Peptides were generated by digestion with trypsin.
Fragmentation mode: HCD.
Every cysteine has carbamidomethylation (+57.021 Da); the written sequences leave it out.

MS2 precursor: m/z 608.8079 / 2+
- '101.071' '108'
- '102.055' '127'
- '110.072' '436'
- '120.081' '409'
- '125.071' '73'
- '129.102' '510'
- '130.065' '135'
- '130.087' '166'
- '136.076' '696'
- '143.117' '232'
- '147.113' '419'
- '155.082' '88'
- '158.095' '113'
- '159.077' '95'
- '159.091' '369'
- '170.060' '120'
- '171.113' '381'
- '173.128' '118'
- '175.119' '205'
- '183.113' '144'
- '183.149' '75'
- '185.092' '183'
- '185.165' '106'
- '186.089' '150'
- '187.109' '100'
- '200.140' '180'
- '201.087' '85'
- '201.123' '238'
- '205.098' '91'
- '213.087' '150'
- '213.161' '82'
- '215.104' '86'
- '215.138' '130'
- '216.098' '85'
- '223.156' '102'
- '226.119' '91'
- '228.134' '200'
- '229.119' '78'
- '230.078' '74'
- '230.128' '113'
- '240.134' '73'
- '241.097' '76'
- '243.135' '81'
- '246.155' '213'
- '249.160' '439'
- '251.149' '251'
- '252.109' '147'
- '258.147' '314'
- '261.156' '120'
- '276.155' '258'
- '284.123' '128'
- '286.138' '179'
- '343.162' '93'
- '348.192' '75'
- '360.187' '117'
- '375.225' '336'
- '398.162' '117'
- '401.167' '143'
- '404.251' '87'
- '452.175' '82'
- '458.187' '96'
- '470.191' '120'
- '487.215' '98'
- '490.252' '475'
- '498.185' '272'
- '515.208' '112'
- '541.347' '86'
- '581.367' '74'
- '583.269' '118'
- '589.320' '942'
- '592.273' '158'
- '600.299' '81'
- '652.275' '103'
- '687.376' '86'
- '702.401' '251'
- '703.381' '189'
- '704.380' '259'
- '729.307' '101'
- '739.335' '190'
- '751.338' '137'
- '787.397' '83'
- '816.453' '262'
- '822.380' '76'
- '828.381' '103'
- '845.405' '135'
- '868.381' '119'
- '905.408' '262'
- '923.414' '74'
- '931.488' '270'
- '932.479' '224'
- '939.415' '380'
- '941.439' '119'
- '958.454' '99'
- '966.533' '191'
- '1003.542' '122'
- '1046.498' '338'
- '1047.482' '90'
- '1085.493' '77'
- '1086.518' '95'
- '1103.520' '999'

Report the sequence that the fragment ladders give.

Neutral precursor mass: 1215.601 Da, from m/z 608.8079 at charge 2+.

y ladder, read from the C-terminal end, beginning with water plus a proton (19.018):
y1 147.113: +128.095 = K
y2 276.155: +129.042 = E
y3 375.225: +99.070 = V
y4 490.252: +115.027 = D
y5 589.320: +99.068 = V
y6 702.401: +113.081 = L/I
y7 816.453: +114.052 = N
y8 931.488: +115.035 = D
y9 1046.498: +115.010 = D
y10 1103.520: +57.022 = G
Difference between MH+ and the last y ion: 113.09 = L/I

b series, reading in from the N-terminus, initial value a proton (1.007):
b2 171.113: +170.106 = possibly A + V, or G + L/I
b3 286.138: +115.025 = D
b4 401.167: +115.029 = D
b5 515.208: +114.041 = N

LGDDNIVDVEK, calculated mass 1215.598 Da, is the peptide that was matched. The mass differences alone cannot distinguish L from I.

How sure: firm, 99%
Labelled peaks: 147.113: y1+; 276.155: y2+; 375.225: y3+; 490.252: y4+; 589.320: y5+; 702.401: y6+; 816.453: y7+; 931.488: y8+; 1046.498: y9+; 1103.520: y10+; 171.113: b2+; 286.138: b3+; 401.167: b4+; 515.208: b5+; 129.102: y1-H2O+; 130.087: y1-NH3+; 498.185: b5-NH3+; 143.117: a2+; 258.147: a3+; 487.215: a5+; 600.299: precursor-NH3++; 343.162: internal-DNI; 458.187: internal-DDNI; 102.055: immonium E